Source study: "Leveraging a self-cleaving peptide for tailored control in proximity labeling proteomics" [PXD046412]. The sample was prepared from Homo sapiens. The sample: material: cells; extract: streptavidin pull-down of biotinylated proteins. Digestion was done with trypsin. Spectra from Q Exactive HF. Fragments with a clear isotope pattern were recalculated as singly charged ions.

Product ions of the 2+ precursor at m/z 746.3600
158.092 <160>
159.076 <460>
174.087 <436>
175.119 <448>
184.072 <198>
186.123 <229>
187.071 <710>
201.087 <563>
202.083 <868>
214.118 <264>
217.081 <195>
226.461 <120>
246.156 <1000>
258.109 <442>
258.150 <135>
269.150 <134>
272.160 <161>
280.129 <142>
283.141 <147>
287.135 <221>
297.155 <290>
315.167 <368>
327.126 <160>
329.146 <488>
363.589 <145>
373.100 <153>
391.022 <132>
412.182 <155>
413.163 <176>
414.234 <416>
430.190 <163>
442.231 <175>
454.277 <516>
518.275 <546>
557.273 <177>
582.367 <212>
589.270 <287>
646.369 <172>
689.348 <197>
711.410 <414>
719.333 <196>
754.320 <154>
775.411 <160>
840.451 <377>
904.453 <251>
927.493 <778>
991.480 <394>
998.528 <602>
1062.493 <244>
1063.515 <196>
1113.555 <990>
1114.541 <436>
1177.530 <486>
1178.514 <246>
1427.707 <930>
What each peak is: 175.12: y1 +R | 518.28: y4 +PVM[Oxidation] | 646.37: y5 +K | 775.41: y6 +E | 904.45: y7 +E | 991.48: y8 +S | 1177.53: y10 +DA | 589.27: y10++ | 689.35: y12++ +SI | 202.08: b2 +NS | 315.17: b3 +I | 430.19: b4 +D | 158.09: y1-NH3 | 454.28: y4-CH4SO | 582.37: y5-CH4SO | 711.41: y6-CH4SO | 840.45: y7-CH4SO | 927.49: y8-CH4SO | 998.53: y9-CH4SO | 1113.56: y10-CH4SO | 184.07: b2-H2O | 297.16: b3-H2O | 412.18: b4-H2O | 413.16: b4-NH3 | 174.09: a2
Shortlist:
1. NSIDASEEKPVM[Oxidation]R: 99%
Modifications: oxidation on M12 | Molecular formula: C60H102N18O24S | Matched intensity: 51% | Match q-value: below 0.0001 | Observed mass: 1490.705 Da